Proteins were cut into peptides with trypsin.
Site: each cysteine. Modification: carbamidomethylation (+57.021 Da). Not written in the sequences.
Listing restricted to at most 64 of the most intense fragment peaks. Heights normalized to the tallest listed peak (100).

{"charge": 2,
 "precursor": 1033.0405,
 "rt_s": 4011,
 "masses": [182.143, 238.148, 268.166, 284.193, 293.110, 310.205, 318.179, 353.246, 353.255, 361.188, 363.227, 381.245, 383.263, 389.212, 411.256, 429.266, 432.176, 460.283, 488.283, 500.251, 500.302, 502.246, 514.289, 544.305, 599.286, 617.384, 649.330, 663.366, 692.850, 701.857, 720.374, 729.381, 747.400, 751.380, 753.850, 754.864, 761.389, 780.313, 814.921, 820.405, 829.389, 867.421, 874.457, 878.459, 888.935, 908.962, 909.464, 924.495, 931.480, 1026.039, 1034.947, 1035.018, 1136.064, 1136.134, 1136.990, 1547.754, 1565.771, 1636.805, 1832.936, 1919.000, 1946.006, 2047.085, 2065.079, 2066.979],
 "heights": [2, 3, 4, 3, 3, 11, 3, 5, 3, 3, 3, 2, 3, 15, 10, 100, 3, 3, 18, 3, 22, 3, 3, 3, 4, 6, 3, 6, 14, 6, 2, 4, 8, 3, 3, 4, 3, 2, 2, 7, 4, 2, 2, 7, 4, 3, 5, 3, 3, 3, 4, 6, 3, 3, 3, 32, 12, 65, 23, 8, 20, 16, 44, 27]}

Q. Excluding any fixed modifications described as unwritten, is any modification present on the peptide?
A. No reportable modification.

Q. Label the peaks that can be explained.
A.
* 429.27 = y4+
* 1636.81 = b15+
* 1547.75 = b14-H2O+
* 1832.94 = b17+
* 500.30 = y5+
* 1946.01 = b18+
* 488.28 = b5+
* 389.21 = b4+
* 692.85 = b13-H2O++
* 1565.77 = b14+
* 411.26 = y4-H2O+
* 878.46 = y8+
* 701.86 = b13++
* 663.37 = y6+
* 268.17 = internal APV
* 284.19 = internal IAV
* 649.33 = b12-H2O++
* 318.18 = b3+
* 381.25 = internal APVL
* 867.42 = b16++
* 874.46 = y16++

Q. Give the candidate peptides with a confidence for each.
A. GFIAVKPNCSIQSYAPVLT
Confidence: near certain, 99%